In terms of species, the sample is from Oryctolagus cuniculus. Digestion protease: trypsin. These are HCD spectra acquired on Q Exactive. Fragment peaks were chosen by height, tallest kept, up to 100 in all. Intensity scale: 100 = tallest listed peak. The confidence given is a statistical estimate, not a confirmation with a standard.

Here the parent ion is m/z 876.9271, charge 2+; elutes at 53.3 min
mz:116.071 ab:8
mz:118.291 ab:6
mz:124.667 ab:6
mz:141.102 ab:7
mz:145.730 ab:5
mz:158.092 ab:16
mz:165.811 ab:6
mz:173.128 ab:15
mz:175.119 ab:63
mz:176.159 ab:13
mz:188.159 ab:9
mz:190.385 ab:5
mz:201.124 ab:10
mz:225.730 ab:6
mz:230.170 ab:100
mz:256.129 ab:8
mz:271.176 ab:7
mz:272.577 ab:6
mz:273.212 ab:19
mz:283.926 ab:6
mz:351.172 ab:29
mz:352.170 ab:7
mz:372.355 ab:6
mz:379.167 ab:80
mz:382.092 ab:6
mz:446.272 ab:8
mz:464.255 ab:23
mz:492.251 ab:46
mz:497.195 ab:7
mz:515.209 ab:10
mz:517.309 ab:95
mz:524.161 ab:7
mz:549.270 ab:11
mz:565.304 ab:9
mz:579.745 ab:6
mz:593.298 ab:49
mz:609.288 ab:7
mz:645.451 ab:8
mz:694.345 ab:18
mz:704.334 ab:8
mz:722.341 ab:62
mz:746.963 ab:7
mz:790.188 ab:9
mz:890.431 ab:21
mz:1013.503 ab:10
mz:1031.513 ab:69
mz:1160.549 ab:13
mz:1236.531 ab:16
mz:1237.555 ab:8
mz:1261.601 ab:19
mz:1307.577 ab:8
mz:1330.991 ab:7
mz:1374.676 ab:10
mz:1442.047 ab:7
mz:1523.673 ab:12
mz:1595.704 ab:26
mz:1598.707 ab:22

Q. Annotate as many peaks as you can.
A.
175.119  y1 +R
446.272  y4 +ASI
517.309  y5 +A
1031.513  y11
1160.549  y12 +E
1261.601  y13 +T
1374.676  y14 +L
379.167  b1 +[TMT6plex]-C[Methylthio]
492.251  b2 +L
593.298  b3 +T
722.341  b4 +E
890.431  b6 +PA
1307.577  b11
158.092  y1-NH3
271.176  y2-NH3
1013.503  y11-H2O
704.334  b4-H2O
351.172  a1
464.255  a2
565.304  a3
694.345  a4
173.128  internal-SI-CO
201.124  internal-SI
256.129  internal-PAS
515.209  internal-PASGSD
230.170  cleaved tag

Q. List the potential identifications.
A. [TMT6plex]-C[Methylthio]LTEPASGSDAASIR
Conf.: 99%

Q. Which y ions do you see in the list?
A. y1, y4, y5, y11, y12, y13 and y14.